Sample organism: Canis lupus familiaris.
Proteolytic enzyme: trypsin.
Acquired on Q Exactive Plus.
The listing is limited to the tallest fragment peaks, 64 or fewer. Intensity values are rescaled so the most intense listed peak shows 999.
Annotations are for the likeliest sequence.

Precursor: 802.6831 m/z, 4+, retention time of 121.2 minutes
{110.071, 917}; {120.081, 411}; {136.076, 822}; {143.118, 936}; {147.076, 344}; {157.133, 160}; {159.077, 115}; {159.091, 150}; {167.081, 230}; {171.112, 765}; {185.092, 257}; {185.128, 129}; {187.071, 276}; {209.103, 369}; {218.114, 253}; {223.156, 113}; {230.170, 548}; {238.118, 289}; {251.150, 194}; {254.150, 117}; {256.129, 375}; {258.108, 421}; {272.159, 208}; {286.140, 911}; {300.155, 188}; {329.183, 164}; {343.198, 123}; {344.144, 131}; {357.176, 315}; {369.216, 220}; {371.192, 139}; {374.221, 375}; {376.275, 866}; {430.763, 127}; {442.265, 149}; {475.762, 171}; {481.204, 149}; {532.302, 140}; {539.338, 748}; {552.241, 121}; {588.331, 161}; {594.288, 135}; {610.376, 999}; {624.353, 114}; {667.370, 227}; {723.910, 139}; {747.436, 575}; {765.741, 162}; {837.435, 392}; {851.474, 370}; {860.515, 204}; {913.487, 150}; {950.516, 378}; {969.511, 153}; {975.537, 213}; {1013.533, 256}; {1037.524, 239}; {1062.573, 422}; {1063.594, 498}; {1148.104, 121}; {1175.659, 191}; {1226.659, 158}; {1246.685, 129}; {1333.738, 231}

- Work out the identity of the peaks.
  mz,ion
376.275,y1
539.338,y2
610.376,y3
747.436,y4
374.221,y4^2
860.515,y5
430.763,y5^2
975.537,y6
1062.573,y7
1175.659,y8
588.331,y8^2
1246.685,y9
1333.738,y10
667.370,y10^2
723.910,y11^2
851.474,y14^2
1148.104,y19^2
765.741,y19^3
171.112,b2
286.140,b3
357.176,b4
913.487,b10
143.118,a2
329.183,a4
157.133,internal AL-CO
159.077,internal SA
167.081,internal PS-H2O
185.092,internal PS
185.128,internal AL
187.071,internal AD
209.103,internal AH
223.156,internal HL-CO
238.118,internal PSA-H2O
251.150,internal HL
254.150,internal TAV-H2O
256.129,internal PSA
258.108,internal ADA
272.159,internal TAV
300.155,internal DAL
343.198,internal TAVA
344.144,internal LDD
371.192,internal ADAL
481.204,internal HLDD
110.071,immonium H
136.076,immonium Y
230.170,intact tag

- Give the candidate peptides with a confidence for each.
  1. VADALTTAVAHLDDLPSALSALSDLHAYK[TMT6plex]: high

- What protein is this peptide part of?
  Hemoglobin subunit alpha1 (HBQ1, A0A5B8JID5), residues 63 to 91.

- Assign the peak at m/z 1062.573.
  m/z 1062.573 is due to y7, that is, the last 7 residues (SDLHAYK), charge 1+.